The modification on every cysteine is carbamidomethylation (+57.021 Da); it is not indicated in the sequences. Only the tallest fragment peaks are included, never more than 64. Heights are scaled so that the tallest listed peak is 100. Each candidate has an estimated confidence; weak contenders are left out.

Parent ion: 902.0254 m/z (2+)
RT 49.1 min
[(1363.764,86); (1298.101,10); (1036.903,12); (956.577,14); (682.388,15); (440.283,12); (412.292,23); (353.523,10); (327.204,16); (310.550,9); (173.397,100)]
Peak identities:
- 327.20: b4
- 412.29: a5
- 440.28: b5
- 682.39: y13^2
- 956.58: y10
- 1363.76: y13
Match: GVGILPFYPLASGLLTGK
How sure: low
Observed mass: 1802.036 Da

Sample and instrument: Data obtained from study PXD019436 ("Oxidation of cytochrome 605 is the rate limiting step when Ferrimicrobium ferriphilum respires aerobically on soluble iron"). Sample organism: Ferrimicrobium acidiphilum DSM 19497. Conditions of this sample: run type: fraction series; strain: DSM 19497; material: cells; fraction: basic reverse phase fraction 09. Digestion: trypsin. MS/MS on Orbitrap Fusion, fragmentation by HCD.